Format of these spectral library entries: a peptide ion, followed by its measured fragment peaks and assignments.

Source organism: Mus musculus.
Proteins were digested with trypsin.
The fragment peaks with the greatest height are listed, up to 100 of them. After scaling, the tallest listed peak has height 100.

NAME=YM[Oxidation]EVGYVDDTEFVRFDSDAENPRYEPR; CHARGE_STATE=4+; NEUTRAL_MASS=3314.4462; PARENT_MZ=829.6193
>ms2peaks
101.071; 6
102.055; 5 = imm(E)
110.071; 7
120.081; 11 = imm(F)
126.055; 3
129.102; 15
136.076; 55 = imm(Y)
138.055; 3
143.118; 5
147.113; 8
171.112; 4
175.119; 17 = y1
183.113; 5
185.092; 3
185.129; 4
193.097; 4
197.128; 3
201.123; 8 = int EV-CO
213.087; 4
213.159; 4
215.138; 4
219.113; 12
229.117; 4 = int EV
230.081; 90
242.150; 4
244.165; 3
247.108; 16 = b2-CH4SO
249.090; 5 = int M[Oxidation]E-CO
272.171; 99 = y2
277.085; 21 = int M[Oxidation]E
284.197; 3
286.140; 3 = int EVG
294.079; 6
311.105; 46 = b2
346.107; 5
364.118; 4
376.151; 20 = b3-CH4SO
409.219; 3 = y6^2
440.148; 41 = b3
459.193; 6
466.241; 12 = y7^2
475.218; 5 = b4-CH4SO
511.221; 7 = a4
539.213; 9 = b4
566.280; 47 = y9^2
572.341; 4
644.374; 5
667.310; 18 = y11^2
715.916; 7
743.350; 18 = y18^3
757.466; 7
776.349; 3
779.399; 4
781.686; 18 = y19^3
794.389; 4
800.408; 4 = y6-NH3
809.375; 5
811.433; 4
813.616; 8 = parent-CH4SO^4
813.867; 13 = parent-CH4SO^4 13C
814.121; 10 = parent-CH4SO^4 13C2
820.031; 11 = y20^3
820.368; 18 = y20^3 13C
820.883; 3
821.436; 4
853.060; 27 = y21^3
860.393; 6
907.415; 18 = y22^3
914.444; 4 = y7-NH3
926.423; 100 = y23^3
959.442; 40 = y24^3
960.426; 7
961.445; 3
972.490; 4
978.954; 4
979.442; 3
996.450; 13
1002.461; 50 = y25^3
1003.446; 10
1036.476; 4
1036.963; 5
1043.551; 3
1053.447; 4
1093.976; 5
1094.497; 4
1105.544; 3
1106.518; 4
1143.516; 6
1144.558; 5
1182.637; 18
1184.652; 8
1221.033; 4 = y20-NH3^2
1225.035; 4
1225.555; 8
1253.548; 22
1303.072; 7
1304.094; 4
1367.615; 11
1368.091; 17 = b23-NH3^2
1646.700; 4
$$$$
ID confidence: almost certain, 99%

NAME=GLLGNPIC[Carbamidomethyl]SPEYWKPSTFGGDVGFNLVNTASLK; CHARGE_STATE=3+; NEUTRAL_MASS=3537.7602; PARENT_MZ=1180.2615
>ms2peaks
120.081; 23 = imm(F)
126.055; 15
127.050; 17
129.102; 78 = y1-H2O
130.086; 13 = y1-NH3
136.076; 25 = imm(Y)
138.055; 60
143.118; 55 = a2
147.113; 31 = y1
159.091; 31 = imm(W)
168.065; 36
171.113; 70 = b2
175.119; 15
183.149; 90 = int PI-CO
185.092; 15 = int SP
186.074; 13
188.139; 21
203.102; 16
204.087; 53
211.144; 40 = int PI
212.102; 13 = int NP
223.107; 90
227.102; 19 = int PE
228.133; 21 = int NL
239.175; 24
240.134; 18
260.196; 13 = y2
269.124; 20 = int GNP
284.196; 50 = b3
285.156; 77 = int LGN
297.155; 65
298.155; 18
313.223; 15 = a4
315.181; 30 = int WK
325.150; 84
336.191; 14
341.219; 30 = b4
342.176; 36
347.229; 49 = y3
350.150; 15 = int YW
366.139; 25
367.198; 13
371.174; 59 = int PIC[Carbamidomethyl]
382.206; 15
390.165; 39 = int PEY
410.239; 88
418.265; 30 = y4
427.266; 36 = a5
438.234; 81 = b5-NH3
455.262; 38 = b5
458.205; 26 = int PIC[Carbamidomethyl]S
477.197; 15 = int SPEY
478.264; 15
519.315; 38 = y5
535.287; 39 = b6-NH3
548.250; 20
552.313; 20 = b6
561.299; 13
576.243; 29 = int PEYW
620.378; 18
633.357; 90 = y6
637.223; 16
648.372; 44 = b7-NH3
662.274; 19
663.276; 28
665.399; 24 = b7
684.298; 21 = int PIC[Carbamidomethyl]SPE
704.338; 42 = int PEYWK
732.426; 47 = y7
791.373; 24
823.298; 23
825.434; 18 = b8
845.514; 26 = y8
847.363; 31
912.435; 25
959.555; 48 = y9
962.496; 45 = y19^2
1026.541; 55 = y20^2
1028.829; 15
1029.177; 30
1033.442; 33
1106.623; 31 = y10
1119.580; 22 = y21^2
1120.553; 14 = b11-H2O
1161.540; 29
1163.644; 97 = y11
1201.122; 15 = y22^2
1262.709; 60 = y12
1314.161; 65 = y24^2
1357.683; 49 = y25^2
1377.711; 14
1434.762; 19 = y14
1437.696; 54 = y26^2
1491.781; 42 = y15
1494.236; 14 = y27^2
1542.766; 100 = y28^2
1628.799; 28
1638.832; 18 = y16
1923.991; 82 = y19
1925.953; 25
$$$$
ID confidence: almost certain, 99%

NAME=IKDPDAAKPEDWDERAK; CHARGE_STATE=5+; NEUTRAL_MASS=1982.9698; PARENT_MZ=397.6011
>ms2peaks
101.071; 4
102.055; 5 = imm(E)
106.033; 5
110.072; 8
115.087; 4
120.081; 53
129.102; 100 = y1-H2O
130.065; 13
130.087; 9 = y1-NH3
132.081; 6
136.076; 10
143.118; 4
147.113; 14 = y1
155.118; 3
157.097; 3
159.076; 3
159.091; 26 = imm(W)
170.060; 13
173.129; 3
175.119; 9
181.097; 6
185.092; 6
186.123; 5
199.108; 10
200.139; 6 = y2-H2O
209.091; 3
213.087; 7
219.115; 7
219.149; 11
226.119; 8
227.102; 12
231.113; 14
242.186; 5 = b2
243.145; 16 = y4-H2O^2
244.128; 9
247.111; 8
252.151; 22 = y4^2
260.198; 4
272.125; 6
284.126; 5 = int PDA
285.155; 5
315.167; 5
322.189; 3
328.113; 4 = int DPD
337.186; 5
342.130; 8 = int PED
354.212; 3
355.160; 4 = int PDAA
357.218; 10 = b3
359.202; 15
366.705; 8
369.177; 3
369.226; 6
374.251; 3 = y3
375.200; 5
382.509; 5 = y9^3
384.226; 7
385.692; 5
389.156; 5
394.204; 10 = b11^3
402.703; 9 = y6^2
451.229; 3
456.208; 13 = int KDPD
459.226; 4
464.221; 8
464.472; 10
467.741; 7
468.478; 6
468.729; 7
472.568; 7 = y12^3
473.233; 3
482.310; 3
488.245; 6
503.293; 13 = y4
520.761; 3
534.252; 4
543.263; 13 = y14^3
549.270; 18
550.300; 10
564.257; 4 = y9-H2O^2
573.264; 41 = y9^2
576.282; 6
598.282; 6
600.318; 4
612.301; 3
618.321; 14 = y5
637.314; 4 = y10^2
643.235; 4 = int PEDWD
647.337; 3
659.353; 5
672.829; 4 = y11^2
673.340; 4
696.338; 20
708.347; 4 = y12^2
765.862; 4 = y13^2
766.363; 5 = y13^2 13C
804.401; 7 = y6
919.425; 8 = y7
1048.465; 5 = y8
1145.517; 6 = y9
$$$$
ID confidence: almost certain, 99%